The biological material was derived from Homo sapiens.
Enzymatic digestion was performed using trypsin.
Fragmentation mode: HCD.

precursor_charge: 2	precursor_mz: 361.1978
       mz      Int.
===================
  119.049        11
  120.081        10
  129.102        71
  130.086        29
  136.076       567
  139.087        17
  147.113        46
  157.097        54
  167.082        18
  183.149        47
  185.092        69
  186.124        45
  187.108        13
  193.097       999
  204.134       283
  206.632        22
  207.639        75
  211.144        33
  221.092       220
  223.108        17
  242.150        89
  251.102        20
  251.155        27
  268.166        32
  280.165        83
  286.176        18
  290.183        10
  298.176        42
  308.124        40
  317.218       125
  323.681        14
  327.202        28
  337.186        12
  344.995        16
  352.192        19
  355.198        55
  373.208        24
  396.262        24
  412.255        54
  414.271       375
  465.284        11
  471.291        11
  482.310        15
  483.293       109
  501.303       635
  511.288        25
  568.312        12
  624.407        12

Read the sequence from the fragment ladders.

The precursor ion at m/z 361.1978 carries charge 2+, so its neutral mass is 720.381 Da.

We read the y series from the C-terminus, starting from water plus a proton (19.018):
y1 147.113: +128.095 = K
y2 204.134: +57.021 = G
y3 317.218: +113.084 = L/I
y4 414.271: +97.053 = P
y5 501.303: +87.032 = S
Mass difference, last y ion to MH+: 220.09 = possibly G + Y

b series read N-terminus first; origin at a proton (1.007):
b2 221.092: +220.085 = possibly G + Y
b3 308.124: +87.032 = S

These steps get as far as [gap 220.085]SPLGK, leaving the gaps open. Mass does not tell L from I, so L stands for either.

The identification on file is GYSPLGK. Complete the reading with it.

220.085: GY, 220.085 by calculation
Its calculated mass is 720.381 Da, and the precursor gives 720.381.

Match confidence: confident, 98%
Fragment annotation:
- y1, 147.113
- y2, 204.134
- y3, 317.218
- y4, 414.271
- y4²⁺, 207.639
- y5, 501.303
- y5²⁺, 251.155
- b2, 221.092
- b3, 308.124
- y1-H2O, 129.102
- y1-NH3, 130.086
- y2-H2O, 186.124
- y2-NH3, 187.108
- y4-H2O, 396.262
- y5-H2O, 483.293
- y5-H2O²⁺, 242.150
- y6-H2O²⁺, 323.681
- a2, 193.097
- precursor-H2O²⁺, 352.192
- SP-CO internal, 157.097
- SP-H2O internal, 167.082
- PL-CO internal, 183.149
- SP internal, 185.092
- PL internal, 211.144
- YS-CO internal, 223.108
- YS internal, 251.102
- PLG internal, 268.166
- SPL-H2O internal, 280.165
- SPL internal, 298.176
- SPLG internal, 355.198
- immonium Y, 136.076